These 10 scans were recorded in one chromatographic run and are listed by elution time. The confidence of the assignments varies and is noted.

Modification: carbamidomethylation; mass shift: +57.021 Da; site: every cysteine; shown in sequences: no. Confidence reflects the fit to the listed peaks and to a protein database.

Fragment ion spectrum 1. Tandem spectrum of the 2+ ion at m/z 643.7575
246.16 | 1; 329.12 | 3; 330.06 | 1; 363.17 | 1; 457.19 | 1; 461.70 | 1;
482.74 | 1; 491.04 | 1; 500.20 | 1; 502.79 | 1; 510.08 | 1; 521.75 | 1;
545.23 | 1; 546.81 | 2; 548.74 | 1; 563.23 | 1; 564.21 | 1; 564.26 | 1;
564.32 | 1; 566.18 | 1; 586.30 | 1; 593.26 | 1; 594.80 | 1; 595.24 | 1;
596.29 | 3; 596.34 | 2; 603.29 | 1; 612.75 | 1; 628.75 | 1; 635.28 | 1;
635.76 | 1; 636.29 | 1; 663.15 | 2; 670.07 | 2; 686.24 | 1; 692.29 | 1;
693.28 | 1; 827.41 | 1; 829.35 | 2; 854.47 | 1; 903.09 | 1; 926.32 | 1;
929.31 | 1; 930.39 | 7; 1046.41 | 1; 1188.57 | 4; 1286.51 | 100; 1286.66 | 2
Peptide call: Y(ph)ITHESDDAR
Assignment confidence: 90%
Not ruled out: none close
Theoretical neutral mass: 1285.4976 Da
Explained intensity: 70%
Cleavages seen: 6 of 9
Marked peaks: 1286.51 (prec); 930.39 (y(8)); 329.12 (a(2)); 829.35 (y(7)); 457.19 (y(8)-NH3 2+); 926.32 (b(7)); 595.24 (b(4)); 692.29 (y(6)); 545.23 (y(5)-H2O); 246.16 (y(2)); 563.23 (y(5))

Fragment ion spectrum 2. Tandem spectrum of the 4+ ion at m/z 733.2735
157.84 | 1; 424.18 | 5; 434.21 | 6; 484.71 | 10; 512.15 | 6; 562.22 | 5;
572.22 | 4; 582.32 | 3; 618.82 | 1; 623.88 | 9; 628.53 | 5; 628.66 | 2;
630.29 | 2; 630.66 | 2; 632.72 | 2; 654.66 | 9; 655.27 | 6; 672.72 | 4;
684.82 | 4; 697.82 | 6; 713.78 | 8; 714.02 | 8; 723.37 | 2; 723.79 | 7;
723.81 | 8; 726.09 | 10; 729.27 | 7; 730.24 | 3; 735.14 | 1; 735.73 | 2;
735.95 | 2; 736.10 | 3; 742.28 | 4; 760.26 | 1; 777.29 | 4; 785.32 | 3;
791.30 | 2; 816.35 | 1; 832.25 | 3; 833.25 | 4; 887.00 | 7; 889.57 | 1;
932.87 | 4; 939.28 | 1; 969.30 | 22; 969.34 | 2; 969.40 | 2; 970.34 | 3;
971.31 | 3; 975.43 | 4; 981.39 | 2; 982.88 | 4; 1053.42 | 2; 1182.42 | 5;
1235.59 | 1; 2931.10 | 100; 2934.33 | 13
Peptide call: DRDY(ph)SDHPSGGSY(ph)RDSYESYGNSR
Assignment confidence: 30%
Not ruled out: DRDY(ph)SDHPSGGSYRDSYESY(ph)GNSR (prob. 10%); DRDY(ph)SDHPSGGSYRDSY(ph)ESYGNSR (prob. 10%); other (prob. 50%)
These differ only in where the modification sits.
Marked peaks for the first candidate: 969.30 (b(7)); 887.00 (y(22) 3+); 975.43 (y(8)); 932.87 (y(16) 2+); 832.25 (b(6)); 969.34 (b(16)-H2O 2+); 981.39 (y(17) 2+)

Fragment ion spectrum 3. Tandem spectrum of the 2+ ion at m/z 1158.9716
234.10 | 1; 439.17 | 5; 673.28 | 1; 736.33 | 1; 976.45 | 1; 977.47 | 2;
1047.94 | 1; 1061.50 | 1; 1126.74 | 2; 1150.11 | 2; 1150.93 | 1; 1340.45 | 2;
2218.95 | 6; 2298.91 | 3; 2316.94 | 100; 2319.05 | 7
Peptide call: AAGDGEATTPEERES(ph)PTVS(ph)PR
Assignment confidence: 35%
Not ruled out: AAGDGEATT(ph)PEERESPTVS(ph)PR (prob. 20%); other (prob. 45%)
These differ only in where the modification sits.
Marked peaks for the first candidate: 2316.94 (prec); 439.17 (y(3)); 736.33 (y(6)); 673.28 (b(8))

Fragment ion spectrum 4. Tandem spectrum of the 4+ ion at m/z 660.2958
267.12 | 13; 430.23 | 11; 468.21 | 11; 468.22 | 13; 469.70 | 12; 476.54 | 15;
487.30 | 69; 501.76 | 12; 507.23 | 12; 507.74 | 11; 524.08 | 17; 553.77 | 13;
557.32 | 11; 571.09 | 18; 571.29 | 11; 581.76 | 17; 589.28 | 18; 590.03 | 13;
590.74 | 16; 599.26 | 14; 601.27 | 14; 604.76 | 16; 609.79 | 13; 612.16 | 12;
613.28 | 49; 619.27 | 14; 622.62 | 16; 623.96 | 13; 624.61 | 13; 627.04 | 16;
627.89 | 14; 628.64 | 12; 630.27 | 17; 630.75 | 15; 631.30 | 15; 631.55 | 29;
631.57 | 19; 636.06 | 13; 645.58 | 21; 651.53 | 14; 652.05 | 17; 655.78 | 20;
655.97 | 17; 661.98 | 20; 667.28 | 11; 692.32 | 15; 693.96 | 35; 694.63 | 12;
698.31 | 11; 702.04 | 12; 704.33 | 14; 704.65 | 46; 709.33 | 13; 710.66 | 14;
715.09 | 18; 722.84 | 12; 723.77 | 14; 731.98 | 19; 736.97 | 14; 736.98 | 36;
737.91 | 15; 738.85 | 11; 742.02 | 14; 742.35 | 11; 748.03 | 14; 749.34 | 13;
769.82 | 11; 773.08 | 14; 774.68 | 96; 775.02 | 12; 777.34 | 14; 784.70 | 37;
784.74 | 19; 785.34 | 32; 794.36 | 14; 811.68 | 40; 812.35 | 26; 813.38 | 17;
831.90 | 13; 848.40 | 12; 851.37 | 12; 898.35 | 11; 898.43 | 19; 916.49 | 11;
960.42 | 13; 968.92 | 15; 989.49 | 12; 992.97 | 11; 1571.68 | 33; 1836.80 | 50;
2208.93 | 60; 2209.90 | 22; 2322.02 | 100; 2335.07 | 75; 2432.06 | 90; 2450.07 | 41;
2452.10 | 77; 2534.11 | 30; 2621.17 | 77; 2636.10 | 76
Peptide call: STQIENQHQGAQDTSDLMS(ph)PSKR
Assignment confidence: 98%
Not ruled out: none close
Theoretical neutral mass: 2637.1490 Da
Explained intensity: 35%
Cleavages seen: 10 of 22
Marked peaks: 2322.02 (y(20)); 774.68 (y(20) 3+); 2432.06 (y(21)-H2O); 487.30 (y(4)); 2208.93 (y(19)); 1836.80 (b(17)-NH3); 613.28 (y(16) 3+); 2450.07 (y(21)); 736.98 (y(19) 3+); 693.96 (y(18) 3+); 785.34 (y(6)); 2534.11 (y(22)-NH3); 655.78 (prec-H2O 4+); 898.43 (y(7)); 601.27 (y(10) 2+); 609.79 (y(11)-H3PO4 2+); 709.33 (y(13)-H3PO4 2+); 501.76 (y(9)-H3PO4 2+); 507.23 (y(8) 2+); 430.23 (b(4))

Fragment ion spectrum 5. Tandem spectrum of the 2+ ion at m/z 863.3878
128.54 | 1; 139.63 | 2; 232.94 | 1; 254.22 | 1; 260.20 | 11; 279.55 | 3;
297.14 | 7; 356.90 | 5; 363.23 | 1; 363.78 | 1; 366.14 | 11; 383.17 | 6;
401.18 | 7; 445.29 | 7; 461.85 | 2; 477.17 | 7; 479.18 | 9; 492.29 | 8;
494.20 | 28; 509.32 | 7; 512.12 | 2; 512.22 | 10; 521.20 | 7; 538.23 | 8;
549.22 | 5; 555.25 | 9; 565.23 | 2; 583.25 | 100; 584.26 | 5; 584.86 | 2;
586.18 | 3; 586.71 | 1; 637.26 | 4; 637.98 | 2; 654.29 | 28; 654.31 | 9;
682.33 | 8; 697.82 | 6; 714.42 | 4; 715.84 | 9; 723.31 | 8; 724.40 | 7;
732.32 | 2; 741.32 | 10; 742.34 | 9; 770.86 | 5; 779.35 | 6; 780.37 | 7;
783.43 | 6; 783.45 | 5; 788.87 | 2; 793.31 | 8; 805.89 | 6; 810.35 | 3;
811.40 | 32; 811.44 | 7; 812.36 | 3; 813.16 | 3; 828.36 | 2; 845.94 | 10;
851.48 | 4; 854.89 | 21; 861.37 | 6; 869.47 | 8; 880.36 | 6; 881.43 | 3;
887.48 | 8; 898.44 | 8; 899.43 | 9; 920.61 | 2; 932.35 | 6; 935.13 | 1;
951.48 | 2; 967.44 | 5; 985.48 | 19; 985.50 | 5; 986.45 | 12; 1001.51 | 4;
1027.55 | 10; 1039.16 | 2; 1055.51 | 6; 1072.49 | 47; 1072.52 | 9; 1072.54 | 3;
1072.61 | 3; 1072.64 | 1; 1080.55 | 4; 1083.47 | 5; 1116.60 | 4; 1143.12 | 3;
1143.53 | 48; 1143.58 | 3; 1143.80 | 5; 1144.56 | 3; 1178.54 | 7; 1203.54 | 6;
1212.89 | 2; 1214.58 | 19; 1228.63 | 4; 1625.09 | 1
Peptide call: (pyro)-QGQSQAASSSSVTS(ph)PIK
Assignment confidence: 65%
Not ruled out: (pyro)-QGQSQAASSSSVT(ph)SPIK (prob. 10%); (pyro)-QGQSQAASSSS(ph)VTSPIK (prob. 10%)
These differ only in where the modification sits.
Marked peaks for the first candidate: 583.25 (b(6)); 1143.53 (y(11)); 1072.49 (y(10)); 811.40 (y(7)); 654.29 (b(7)); 494.20 (b(5)-H2O); 854.89 (prec-NH3 2+); 1214.58 (y(12)); 985.48 (y(9)); 366.14 (b(4)-H2O); 741.32 (b(8)); 512.22 (b(5)); 555.25 (a(6)); 898.44 (y(8)); 887.48 (y(9)-H3PO4); 723.31 (b(8)-H2O); 779.35 (y(15) 2+); 967.44 (y(9)-H2O); 1083.47 (b(12)-H2O); 770.86 (y(15)-NH3 2+); 1116.60 (y(12)-H3PO4); 637.26 (b(7)-NH3); 810.35 (b(9)-H2O); 828.36 (b(9)); 565.23 (b(6)-H2O)

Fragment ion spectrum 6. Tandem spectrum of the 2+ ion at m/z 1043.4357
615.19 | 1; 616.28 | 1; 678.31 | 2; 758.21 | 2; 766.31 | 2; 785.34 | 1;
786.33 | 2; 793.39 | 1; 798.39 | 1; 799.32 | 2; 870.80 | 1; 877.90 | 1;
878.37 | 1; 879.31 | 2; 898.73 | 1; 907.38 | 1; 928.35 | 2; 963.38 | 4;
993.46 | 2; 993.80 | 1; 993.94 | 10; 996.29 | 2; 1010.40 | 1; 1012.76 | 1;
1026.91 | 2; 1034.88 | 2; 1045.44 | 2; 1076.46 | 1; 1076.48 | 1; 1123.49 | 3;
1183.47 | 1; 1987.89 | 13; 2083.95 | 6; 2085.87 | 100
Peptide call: RFS(ph)DQAGPAIPTSNSY(ph)SK
Assignment confidence: 15%
Not ruled out: RFS(ph)DQAGPAIPTSNSYS(ph)K (prob. 15%); RFS(ph)DQAGPAIPTSNS(ph)YSK (prob. 10%); RFS(ph)DQAGPAIPTS(ph)NSYSK (prob. 10%); other (prob. 50%)
These differ only in where the modification sits.
Marked peaks for the first candidate: 2085.87 (prec); 963.38 (y(8)); 1123.49 (b(10)); 678.31 (y(13)-NH3 2+); 616.28 (b(5)-H3PO4); 1010.40 (b(9)); 1076.46 (y(9))

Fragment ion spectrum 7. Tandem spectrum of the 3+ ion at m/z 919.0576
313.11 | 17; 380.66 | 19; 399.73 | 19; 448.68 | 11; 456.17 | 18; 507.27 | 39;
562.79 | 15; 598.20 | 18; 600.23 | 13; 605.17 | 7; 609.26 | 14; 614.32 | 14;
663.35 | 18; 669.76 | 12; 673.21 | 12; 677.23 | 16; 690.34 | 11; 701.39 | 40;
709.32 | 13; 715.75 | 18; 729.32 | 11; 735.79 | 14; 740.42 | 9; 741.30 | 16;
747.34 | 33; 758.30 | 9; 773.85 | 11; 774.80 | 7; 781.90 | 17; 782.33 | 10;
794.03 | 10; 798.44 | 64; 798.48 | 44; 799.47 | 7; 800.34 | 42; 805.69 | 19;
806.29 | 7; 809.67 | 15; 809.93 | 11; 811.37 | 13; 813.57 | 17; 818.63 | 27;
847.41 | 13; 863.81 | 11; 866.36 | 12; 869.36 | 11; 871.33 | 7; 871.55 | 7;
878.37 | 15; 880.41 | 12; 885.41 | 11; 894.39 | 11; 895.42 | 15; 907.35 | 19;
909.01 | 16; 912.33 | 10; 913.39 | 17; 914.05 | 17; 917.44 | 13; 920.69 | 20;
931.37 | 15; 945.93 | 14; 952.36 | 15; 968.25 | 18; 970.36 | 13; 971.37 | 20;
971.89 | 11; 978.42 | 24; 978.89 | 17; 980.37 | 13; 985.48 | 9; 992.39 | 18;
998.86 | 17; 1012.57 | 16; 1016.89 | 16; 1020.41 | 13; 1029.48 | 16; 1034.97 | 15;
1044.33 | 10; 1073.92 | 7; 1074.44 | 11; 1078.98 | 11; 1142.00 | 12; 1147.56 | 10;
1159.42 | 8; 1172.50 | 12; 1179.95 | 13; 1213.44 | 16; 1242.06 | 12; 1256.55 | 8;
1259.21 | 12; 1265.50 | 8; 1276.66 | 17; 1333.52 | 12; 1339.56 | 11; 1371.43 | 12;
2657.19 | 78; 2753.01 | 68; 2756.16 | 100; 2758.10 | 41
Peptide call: DQPDGSSLS(ph)PAQS(ph)PSQSQPPAASSLR
Assignment confidence: 55%
Not ruled out: DQPDGSSLSPAQS(ph)PSQS(ph)QPPAASSLR (prob. 15%); DQPDGSSLSPAQS(ph)PS(ph)QSQPPAASSLR (prob. 10%); other (prob. 20%)
These differ only in where the modification sits.
Marked peaks for the first candidate: 798.44 (y(8)); 800.34 (b(8)); 701.39 (y(7)); 507.27 (y(10) 2+); 978.42 (y(18) 2+); 399.73 (y(8) 2+); 456.17 (b(4)); 663.35 (y(13) 2+); 913.39 (prec-NH3 3+); 1029.48 (y(20)-H3PO4 2+); 1034.97 (y(19) 2+); 562.79 (y(11)-NH3 2+); 600.23 (b(6)); 1142.00 (y(22)-NH3 2+); 869.36 (b(9)-H3PO4); 782.33 (b(8)-H2O); 1256.55 (y(24) 2+)

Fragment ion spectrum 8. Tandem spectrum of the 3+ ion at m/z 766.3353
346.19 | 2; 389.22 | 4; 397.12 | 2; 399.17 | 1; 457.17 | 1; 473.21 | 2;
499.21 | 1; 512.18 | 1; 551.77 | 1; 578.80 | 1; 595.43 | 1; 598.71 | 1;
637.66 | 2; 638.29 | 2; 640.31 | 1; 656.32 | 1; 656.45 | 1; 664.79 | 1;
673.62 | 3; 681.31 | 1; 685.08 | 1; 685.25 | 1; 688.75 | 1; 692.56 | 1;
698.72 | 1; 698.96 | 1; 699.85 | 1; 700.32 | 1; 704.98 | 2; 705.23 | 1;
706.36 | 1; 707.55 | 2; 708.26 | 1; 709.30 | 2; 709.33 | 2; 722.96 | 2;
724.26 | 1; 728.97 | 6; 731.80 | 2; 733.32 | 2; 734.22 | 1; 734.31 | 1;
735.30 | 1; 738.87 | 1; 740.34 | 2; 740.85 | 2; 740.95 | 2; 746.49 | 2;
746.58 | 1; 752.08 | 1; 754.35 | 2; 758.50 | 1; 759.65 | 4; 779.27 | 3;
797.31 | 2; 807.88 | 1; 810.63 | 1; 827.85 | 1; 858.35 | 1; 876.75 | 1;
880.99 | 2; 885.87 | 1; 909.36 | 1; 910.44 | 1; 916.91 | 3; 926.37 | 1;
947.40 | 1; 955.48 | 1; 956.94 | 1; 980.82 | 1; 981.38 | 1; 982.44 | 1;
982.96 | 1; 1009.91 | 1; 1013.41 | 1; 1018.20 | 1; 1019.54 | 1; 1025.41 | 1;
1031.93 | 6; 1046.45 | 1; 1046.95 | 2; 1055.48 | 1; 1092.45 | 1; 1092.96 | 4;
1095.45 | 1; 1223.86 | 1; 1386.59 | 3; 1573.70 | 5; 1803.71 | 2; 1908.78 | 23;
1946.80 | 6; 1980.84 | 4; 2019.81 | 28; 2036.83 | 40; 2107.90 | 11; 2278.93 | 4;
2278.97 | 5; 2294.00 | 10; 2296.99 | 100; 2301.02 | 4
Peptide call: LFQGY(ph)ETEEREETELSEK
Assignment confidence: 90%
Not ruled out: none close
Theoretical neutral mass: 2295.9784 Da
Explained intensity: 55%
Cleavages seen: 7 of 17
Marked peaks: 2296.99 (prec); 2036.83 (y(16)); 2019.81 (y(16)-NH3); 1908.78 (y(15)); 389.22 (b(3)); 740.85 (y(12) 2+ M+1); 1803.71 (b(14)-H2O); 740.34 (y(12) 2+); 731.80 (b(11) 2+); 681.31 (y(11)-NH3 2+); 926.37 (y(14) 2+); 1092.45 (y(17) 2+); 551.77 (y(9)-H2O 2+); 706.36 (y(6)); 1009.91 (y(16)-H2O 2+)

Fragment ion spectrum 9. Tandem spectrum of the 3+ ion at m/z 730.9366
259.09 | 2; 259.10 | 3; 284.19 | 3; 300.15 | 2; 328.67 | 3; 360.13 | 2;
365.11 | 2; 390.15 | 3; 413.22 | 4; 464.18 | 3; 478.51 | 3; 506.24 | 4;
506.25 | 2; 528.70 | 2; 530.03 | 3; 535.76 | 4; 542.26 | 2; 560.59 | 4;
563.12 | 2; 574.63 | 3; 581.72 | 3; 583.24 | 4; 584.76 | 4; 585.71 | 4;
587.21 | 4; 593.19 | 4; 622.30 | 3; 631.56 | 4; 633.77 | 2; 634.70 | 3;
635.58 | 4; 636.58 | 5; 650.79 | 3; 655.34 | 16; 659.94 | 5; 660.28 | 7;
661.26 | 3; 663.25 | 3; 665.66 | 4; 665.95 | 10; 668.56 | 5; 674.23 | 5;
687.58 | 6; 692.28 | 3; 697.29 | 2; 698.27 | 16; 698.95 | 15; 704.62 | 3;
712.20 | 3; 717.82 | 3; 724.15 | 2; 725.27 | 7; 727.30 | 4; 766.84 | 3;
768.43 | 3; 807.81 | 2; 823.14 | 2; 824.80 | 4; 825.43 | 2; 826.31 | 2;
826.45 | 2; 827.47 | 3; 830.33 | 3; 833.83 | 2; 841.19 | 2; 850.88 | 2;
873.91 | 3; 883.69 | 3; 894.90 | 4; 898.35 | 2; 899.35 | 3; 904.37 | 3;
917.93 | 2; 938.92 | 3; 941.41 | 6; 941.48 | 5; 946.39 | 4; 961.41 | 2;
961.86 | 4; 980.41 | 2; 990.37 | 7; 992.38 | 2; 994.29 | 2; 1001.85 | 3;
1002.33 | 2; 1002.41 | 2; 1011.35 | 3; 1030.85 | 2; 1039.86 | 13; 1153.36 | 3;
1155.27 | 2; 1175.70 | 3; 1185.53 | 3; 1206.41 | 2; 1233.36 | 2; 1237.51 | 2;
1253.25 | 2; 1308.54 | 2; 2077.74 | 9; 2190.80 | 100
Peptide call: IGEEDS(ph)T(ph)DDEDGLLEEHK
Assignment confidence: 90%
Not ruled out: none close
Theoretical neutral mass: 2189.7927 Da
Explained intensity: 39%
Cleavages seen: 6 of 17
Marked peaks: 2190.80 (prec); 698.27 (prec-H3PO4 3+); 655.34 (y(5)); 2077.74 (y(17)); 725.27 (prec-NH3 3+); 990.37 (y(17)-H3PO4 2+); 413.22 (y(3)); 961.86 (y(16)-H3PO4 2+); 1153.36 (b(10)-H3PO4); 1001.85 (y(16)-H2O 2+); 768.43 (y(6)); 542.26 (y(4)); 1030.85 (y(17)-NH3 2+); 300.15 (b(3)); 1002.33 (y(16)-NH3 2+)

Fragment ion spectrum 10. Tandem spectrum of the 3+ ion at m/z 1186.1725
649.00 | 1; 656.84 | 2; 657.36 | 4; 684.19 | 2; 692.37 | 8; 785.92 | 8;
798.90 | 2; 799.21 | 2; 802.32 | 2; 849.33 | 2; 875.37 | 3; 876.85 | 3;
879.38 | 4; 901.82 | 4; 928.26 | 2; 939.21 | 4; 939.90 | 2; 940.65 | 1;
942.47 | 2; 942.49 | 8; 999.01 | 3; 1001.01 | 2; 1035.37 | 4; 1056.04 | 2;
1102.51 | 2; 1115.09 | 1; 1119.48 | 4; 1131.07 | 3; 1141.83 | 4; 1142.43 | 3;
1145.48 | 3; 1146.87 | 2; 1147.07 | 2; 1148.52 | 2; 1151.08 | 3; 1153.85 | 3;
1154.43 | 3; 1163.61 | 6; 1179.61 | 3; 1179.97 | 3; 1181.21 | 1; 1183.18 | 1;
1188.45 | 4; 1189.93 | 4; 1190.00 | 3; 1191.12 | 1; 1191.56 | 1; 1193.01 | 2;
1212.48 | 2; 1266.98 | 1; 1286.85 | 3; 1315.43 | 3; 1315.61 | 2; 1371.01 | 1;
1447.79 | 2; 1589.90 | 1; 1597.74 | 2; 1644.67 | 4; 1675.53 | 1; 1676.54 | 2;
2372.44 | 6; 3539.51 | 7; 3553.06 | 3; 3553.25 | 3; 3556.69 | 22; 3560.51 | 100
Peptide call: DSS(ph)GQEDETQSSNDDPSQSVASQDAQEIIRPR
Assignment confidence: 30%
Not ruled out: DS(ph)SGQEDETQSSNDDPSQSVASQDAQEIIRPR (prob. 30%); other (prob. 40%)
These differ only in where the modification sits.
Marked peaks for the first candidate: 692.37 (y(12) 2+); 999.01 (y(18) 2+); 684.19 (b(6)); 656.84 (y(11) 2+); 928.26 (b(8)); 799.21 (b(7)); 1191.56 (y(22)-H2O 2+); 1675.53 (b(15))

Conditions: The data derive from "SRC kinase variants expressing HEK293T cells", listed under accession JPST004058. Source organism: Homo sapiens. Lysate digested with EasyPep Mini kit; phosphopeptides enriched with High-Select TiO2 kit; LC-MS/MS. enzyme=trypsin.